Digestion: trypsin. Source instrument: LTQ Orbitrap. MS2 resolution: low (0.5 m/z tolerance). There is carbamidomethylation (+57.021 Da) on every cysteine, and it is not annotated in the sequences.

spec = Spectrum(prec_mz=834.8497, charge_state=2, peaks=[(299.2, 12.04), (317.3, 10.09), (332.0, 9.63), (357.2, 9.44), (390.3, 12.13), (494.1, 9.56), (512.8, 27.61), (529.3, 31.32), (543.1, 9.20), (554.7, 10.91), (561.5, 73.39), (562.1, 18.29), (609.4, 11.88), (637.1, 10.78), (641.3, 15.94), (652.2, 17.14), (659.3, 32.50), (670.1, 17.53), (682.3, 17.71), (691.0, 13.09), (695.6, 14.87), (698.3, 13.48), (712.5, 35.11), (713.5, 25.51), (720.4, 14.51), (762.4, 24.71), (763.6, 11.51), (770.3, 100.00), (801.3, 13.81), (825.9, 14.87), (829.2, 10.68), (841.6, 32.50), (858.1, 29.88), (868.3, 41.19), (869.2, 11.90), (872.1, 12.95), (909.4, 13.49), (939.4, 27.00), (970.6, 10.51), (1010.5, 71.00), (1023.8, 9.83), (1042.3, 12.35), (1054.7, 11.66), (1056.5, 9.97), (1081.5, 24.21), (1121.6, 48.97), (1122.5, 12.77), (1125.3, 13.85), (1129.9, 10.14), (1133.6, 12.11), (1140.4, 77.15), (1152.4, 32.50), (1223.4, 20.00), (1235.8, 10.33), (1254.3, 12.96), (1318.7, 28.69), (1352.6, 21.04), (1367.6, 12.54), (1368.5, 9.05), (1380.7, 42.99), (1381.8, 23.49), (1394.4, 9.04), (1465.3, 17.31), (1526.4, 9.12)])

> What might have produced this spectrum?
MDGAAAAAAAGS[Phospho]DPDLGK - very strong

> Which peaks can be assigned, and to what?
317.3 (y3); 529.3 (y5); 868.3 (y8); 939.4 (y9); 1010.5 (y10); 1081.5 (y11); 1152.4 (y12); 1223.4 (y13); 659.3 (b8); 801.3 (b10); 1140.4 (b13); 1352.6 (b15); 299.2 (y3-H2O); 770.3 (y8-H3PO4); 841.6 (y9-H3PO4); 1054.7 (y12-H3PO4); 720.4 (y17-H3PO4++); 357.2 (b4-H2O); 641.3 (b8-H2O); 1042.3 (b13-H3PO4); 1367.6 (b16-H3PO4); 825.9 (precursor-H2O++); 869.2 (y8 isotope); 1368.5 (b16-H3PO4 isotope)

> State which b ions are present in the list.
b8, b10, b13 and b15.

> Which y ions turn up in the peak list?
y3, y5, y8, y9, y10, y11, y12 and y13.

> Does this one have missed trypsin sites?
Missed cleavages: none.